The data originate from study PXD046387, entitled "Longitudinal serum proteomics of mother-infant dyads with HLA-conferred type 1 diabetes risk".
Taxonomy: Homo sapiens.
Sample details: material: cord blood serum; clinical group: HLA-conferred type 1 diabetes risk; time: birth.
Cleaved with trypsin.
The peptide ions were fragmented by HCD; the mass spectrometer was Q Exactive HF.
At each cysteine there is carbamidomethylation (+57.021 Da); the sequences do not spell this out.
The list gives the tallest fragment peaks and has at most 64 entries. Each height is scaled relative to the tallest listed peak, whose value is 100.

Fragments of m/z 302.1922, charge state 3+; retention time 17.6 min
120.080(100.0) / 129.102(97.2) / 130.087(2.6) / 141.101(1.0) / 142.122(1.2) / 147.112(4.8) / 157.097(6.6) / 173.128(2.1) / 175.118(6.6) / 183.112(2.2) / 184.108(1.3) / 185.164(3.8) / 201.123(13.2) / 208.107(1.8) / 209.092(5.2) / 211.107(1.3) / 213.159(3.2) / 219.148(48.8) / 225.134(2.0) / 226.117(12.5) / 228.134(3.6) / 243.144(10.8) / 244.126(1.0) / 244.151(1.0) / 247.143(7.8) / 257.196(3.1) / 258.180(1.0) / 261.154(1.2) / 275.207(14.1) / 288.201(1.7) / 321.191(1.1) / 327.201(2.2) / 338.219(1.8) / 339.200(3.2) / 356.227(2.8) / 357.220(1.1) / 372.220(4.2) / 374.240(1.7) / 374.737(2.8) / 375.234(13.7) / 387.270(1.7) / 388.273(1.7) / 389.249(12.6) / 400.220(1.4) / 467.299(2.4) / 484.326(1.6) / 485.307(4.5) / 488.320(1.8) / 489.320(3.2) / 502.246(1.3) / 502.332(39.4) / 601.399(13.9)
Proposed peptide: GVFVLNKK (high)
Modified residues: none | Elemental formula: C43H73N11O10 | Mass error: +0.6 ppm | Measured neutral mass: 903.555 Da
Ion assignments:
120.080(100.0) imm F / 129.102(97.2) a2 / 130.087(2.6) y1-NH3 / 141.101(1.0) none / 142.122(1.2) none / 147.112(4.8) y1 / 157.097(6.6) b2 / 173.128(2.1) none / 175.118(6.6) none / 183.112(2.2) none / 184.108(1.3) none / 185.164(3.8) VL-CO internal / 201.123(13.2) none / 208.107(1.8) none / 209.092(5.2) none / 211.107(1.3) none / 213.159(3.2) VL internal / 219.148(48.8) VF-CO internal / 225.134(2.0) none / 226.117(12.5) none / 228.134(3.6) LN internal / 243.144(10.8) NK internal / 244.126(1.0) none / 244.151(1.0) none / 247.143(7.8) VF internal / 257.196(3.1) y2-H2O / 258.180(1.0) y2-NH3 / 261.154(1.2) none / 275.207(14.1) y2 / 288.201(1.7) none / 321.191(1.1) none / 327.201(2.2) VLN internal / 338.219(1.8) none / 339.200(3.2) none / 356.227(2.8) LNK internal / 357.220(1.1) none / 372.220(4.2) y3-NH3 / 374.240(1.7) none / 374.737(2.8) y6^2 / 375.234(13.7) none / 387.270(1.7) none / 388.273(1.7) none / 389.249(12.6) y3 / 400.220(1.4) none / 467.299(2.4) none / 484.326(1.6) none / 485.307(4.5) y4-NH3 / 488.320(1.8) none / 489.320(3.2) none / 502.246(1.3) none / 502.332(39.4) y4 / 601.399(13.9) y5